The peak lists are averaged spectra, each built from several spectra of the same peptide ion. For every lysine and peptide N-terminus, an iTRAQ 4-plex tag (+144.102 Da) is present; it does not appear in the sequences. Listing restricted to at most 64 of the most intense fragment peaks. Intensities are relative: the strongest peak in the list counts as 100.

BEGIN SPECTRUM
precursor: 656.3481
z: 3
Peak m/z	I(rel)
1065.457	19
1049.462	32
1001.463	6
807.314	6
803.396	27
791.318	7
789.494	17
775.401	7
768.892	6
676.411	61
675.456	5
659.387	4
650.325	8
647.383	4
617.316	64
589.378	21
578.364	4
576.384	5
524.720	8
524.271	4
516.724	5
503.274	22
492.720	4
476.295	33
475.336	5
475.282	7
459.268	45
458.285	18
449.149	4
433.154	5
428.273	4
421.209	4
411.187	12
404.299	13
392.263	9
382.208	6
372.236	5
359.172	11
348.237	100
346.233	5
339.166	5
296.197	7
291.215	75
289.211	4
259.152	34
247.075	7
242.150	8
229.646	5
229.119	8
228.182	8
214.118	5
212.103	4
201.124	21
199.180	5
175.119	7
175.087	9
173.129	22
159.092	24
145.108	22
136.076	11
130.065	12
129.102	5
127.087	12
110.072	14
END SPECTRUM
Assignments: 291.215 y1 +K, 348.237 y2 +G, 476.295 y3 +Q, 589.378 y4 +L, 676.411 y5 +S, 789.494 y6 +I, 259.152 b1 +N, 503.274 b3 +PF, 617.316 b4 +N, 803.396 b5 +W, 1065.457 b7 +M[Oxidation]D, 458.285 y3-H2O, 459.268 y3-NH3, 659.387 y5-NH3, 1001.463 b7-CH4SO, 475.282 a3, 775.401 a5, 173.129 IS-CO internal, 201.124 IS internal, 229.119 DL internal, 242.150 LQ internal, 359.172 PFN internal, 449.149 WM[Oxidation]D internal, 807.314 PFNWM[Oxidation]D internal, 159.092 W immonium, 145.108 cleaved tag
Suggested sequence: NPFNWM[Oxidation]DLISLQGK (confidence 98%)
PTMs: oxidation on M6
Calculated mass: 1966.0226 Da
Intensity explained: 71%
Bond coverage: 11 of 13
Order not fixed by the main ion series: P2-F3, M6-D7

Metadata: Species sampled: Plasmodium falciparum. Fragmentation method: HCD.